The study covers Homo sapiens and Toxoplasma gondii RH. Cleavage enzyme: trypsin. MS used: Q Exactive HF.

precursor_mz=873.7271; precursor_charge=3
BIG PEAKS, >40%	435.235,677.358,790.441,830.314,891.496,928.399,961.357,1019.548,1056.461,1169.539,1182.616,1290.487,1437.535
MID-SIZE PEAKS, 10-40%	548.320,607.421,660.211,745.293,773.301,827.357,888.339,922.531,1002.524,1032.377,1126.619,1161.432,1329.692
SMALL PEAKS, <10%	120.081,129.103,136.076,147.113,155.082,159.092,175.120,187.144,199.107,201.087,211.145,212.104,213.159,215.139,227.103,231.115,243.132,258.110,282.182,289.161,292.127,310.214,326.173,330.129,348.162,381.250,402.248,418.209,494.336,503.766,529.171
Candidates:
  M(+15.99)HEDMIGMAEEFYQTLELPYR	95%
  MHEDM(+15.99)IGMAEEFYQTLELPYR	5%
The doubt is over which residue is modified.
Modifications: oxidation on M1
Precursor mass error: +3.9 ppm
Matched intensity: 69%
Organism: Toxoplasma gondii
Peak identities, taking the likeliest candidate: 1182.616 -> y9, 1019.548 -> y8, 891.496 -> y7, 1290.487 -> b11, 1437.535 -> b12, 830.314 -> b7, 677.358 -> y5, 961.357 -> b8, 435.235 -> y3, 790.441 -> y6, 548.320 -> y4, 1032.377 -> b9, 1161.432 -> b10, 1329.692 -> y10, 773.301 -> b6, 1002.524 -> y8-NH3, 660.211 -> b5, 529.171 -> b4, 418.209 -> y3-NH3, 120.081 -> immonium F, 175.120 -> y1, 136.076 -> immonium Y, 330.129 -> internal AEE, 201.087 -> internal AE, 292.127 -> internal YQ, 187.144 -> internal TL-CO, 215.139 -> internal TL, 211.145 -> internal LP, 243.132 -> internal LE